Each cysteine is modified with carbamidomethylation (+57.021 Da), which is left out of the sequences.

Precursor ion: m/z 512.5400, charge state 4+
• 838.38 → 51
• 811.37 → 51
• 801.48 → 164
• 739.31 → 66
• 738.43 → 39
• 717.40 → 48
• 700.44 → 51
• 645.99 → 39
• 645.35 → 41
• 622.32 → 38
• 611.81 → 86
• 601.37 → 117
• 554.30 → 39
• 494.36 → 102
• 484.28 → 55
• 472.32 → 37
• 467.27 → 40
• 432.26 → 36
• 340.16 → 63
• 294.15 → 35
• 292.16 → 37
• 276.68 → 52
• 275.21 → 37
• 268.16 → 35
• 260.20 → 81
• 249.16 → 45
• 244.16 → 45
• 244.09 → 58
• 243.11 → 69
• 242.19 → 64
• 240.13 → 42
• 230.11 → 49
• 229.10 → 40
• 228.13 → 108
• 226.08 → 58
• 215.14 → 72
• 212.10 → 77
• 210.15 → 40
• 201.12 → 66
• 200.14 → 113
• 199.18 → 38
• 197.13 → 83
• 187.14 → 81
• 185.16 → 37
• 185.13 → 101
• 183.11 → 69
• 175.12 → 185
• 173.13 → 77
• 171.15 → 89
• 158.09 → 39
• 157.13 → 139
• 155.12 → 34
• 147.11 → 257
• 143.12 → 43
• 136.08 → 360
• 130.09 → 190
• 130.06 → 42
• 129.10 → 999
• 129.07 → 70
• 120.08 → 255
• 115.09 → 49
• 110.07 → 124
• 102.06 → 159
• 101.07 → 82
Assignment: LKNQLNEDYKTVNNLLK, probability 0.90
Modified residues: none | Calculated monoisotopic mass: 2046.1110 Da | Error: +9.7 ppm | Bond coverage: 10 of 16 | From protein: Ubiquitin carboxyl-terminal hydrolase 48 (USP48, Q86UV5) | Protein's organism: Homo sapiens | Order not shown by the fragments: N3-Q4, L5-K10
Matched peaks:
• 838.38 → 51 "unknown"
• 811.37 → 51 "unknown"
• 801.48 → 164 "y7"
• 739.31 → 66 "unknown"
• 738.43 → 39 "unknown"
• 717.40 → 48 "unknown"
• 700.44 → 51 "y6"
• 645.99 → 39 "unknown"
• 645.35 → 41 "y16+++"
• 622.32 → 38 "unknown"
• 611.81 → 86 "unknown"
• 601.37 → 117 "y5"
• 554.30 → 39 "unknown"
• 494.36 → 102 "unknown"
• 484.28 → 55 "b4"
• 472.32 → 37 "unknown"
• 467.27 → 40 "unknown"
• 432.26 → 36 "unknown"
• 340.16 → 63 "unknown"
• 294.15 → 35 "unknown"
• 292.16 → 37 "unknown"
• 276.68 → 52 "unknown"
• 275.21 → 37 "unknown"
• 268.16 → 35 "unknown"
• 260.20 → 81 "y2"
• 249.16 → 45 "unknown"
• 244.16 → 45 "y4++"
• 244.09 → 58 "unknown"
• 243.11 → 69 "unknown"
• 242.19 → 64 "b2"
• 240.13 → 42 "unknown"
• 230.11 → 49 "unknown"
• 229.10 → 40 "unknown"
• 228.13 → 108 "unknown"
• 226.08 → 58 "unknown"
• 215.14 → 72 "unknown"
• 212.10 → 77 "unknown"
• 210.15 → 40 "unknown"
• 201.12 → 66 "unknown"
• 200.14 → 113 "unknown"
• 199.18 → 38 "unknown"
• 197.13 → 83 "unknown"
• 187.14 → 81 "y3++"
• 185.16 → 37 "unknown"
• 185.13 → 101 "unknown"
• 183.11 → 69 "unknown"
• 175.12 → 185 "unknown"
• 173.13 → 77 "unknown"
• 171.15 → 89 "unknown"
• 158.09 → 39 "unknown"
• 157.13 → 139 "unknown"
• 155.12 → 34 "unknown"
• 147.11 → 257 "y1"
• 143.12 → 43 "unknown"
• 136.08 → 360 "immonium Y"
• 130.09 → 190 "y1-NH3"
• 130.06 → 42 "unknown"
• 129.10 → 999 "y1-H2O"
• 129.07 → 70 "unknown"
• 120.08 → 255 "unknown"
• 115.09 → 49 "unknown"
• 110.07 → 124 "unknown"
• 102.06 → 159 "immonium E"
• 101.07 → 82 "immonium Q"

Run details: The biological source of the sample is Homo sapiens. Sample conditions: material: peripheral blood mononuclear cells; treatment: inflammatory stimulation plus dexamethasone; extract: nuclear proteins; method: Q Exactive LC-MS/MS. Cleavage enzyme: trypsin. Fragmentation = HCD.